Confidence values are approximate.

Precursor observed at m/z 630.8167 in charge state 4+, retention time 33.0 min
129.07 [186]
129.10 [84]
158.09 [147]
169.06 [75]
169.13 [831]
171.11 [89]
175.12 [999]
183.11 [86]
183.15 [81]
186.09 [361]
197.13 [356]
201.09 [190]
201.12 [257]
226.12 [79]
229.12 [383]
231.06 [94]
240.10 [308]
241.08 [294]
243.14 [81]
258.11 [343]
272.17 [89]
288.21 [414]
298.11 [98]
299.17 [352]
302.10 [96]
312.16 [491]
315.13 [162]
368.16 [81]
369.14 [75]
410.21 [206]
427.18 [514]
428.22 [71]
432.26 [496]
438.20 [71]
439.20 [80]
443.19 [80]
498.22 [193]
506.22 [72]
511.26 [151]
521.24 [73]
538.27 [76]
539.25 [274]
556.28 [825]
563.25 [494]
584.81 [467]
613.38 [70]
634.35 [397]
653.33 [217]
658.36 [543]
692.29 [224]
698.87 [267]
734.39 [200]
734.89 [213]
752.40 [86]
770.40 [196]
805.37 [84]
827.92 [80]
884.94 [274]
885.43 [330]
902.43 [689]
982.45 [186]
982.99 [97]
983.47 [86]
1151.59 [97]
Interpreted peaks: 175.12 (y1) | 169.13 (PV-CO internal) | 556.28 (b5) | 658.36 (y5) | 427.18 (PVDD internal) | 432.26 (y3) | 312.16 (PVD internal) | 584.81 (y9²⁺) | 634.35 (y10²⁺) | 229.12 (EV internal) | 186.09 (GQ internal) | 197.13 (PV internal) | 299.17 (b3) | 258.11 (QE internal) | 240.10 (QE-H2O internal) | 884.94 (y15²⁺) | 539.25 (b5-NH3) | 698.87 (y11²⁺) | 201.12 (EV-CO internal) | 653.33 (b6) | 734.89 (y12²⁺ iso1) | 410.21 (b4-H2O) | 734.39 (y12²⁺) | 498.22 (PVDDA internal) | 201.09 (AE internal) | 982.45 (b9) | 315.13 (GQE internal) | 158.09 (y1-NH3) | 982.99 (y17²⁺) | 1151.59 (y9-NH3) | 302.10 (DDA internal) | 231.06 (DD internal) | 171.11 (b2) | 752.40 (b7) | 443.19 (GQEQ internal) | 226.12 (QP internal) | 538.27 (b5-H2O) | 428.22 (b4)
ID: IGQEQPVDDAAEVPQREPEKER - firm
Chemical formula: C105H170N32O40 | Calculated mass: 2519.2252 Da | Matched intensity: 72% | Bond coverage: 14 of 21 | Source protein: Protein OS-9 (OS9, Q13438) | Location: 383-404 | Measured neutral mass: 2519.238 Da | Residues whose order the peaks leave open: I1-G2, P14-E17, P18-E19, K20-E21

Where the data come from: This sample is of Homo sapiens origin. The technique used to fragment the peptides was HCD.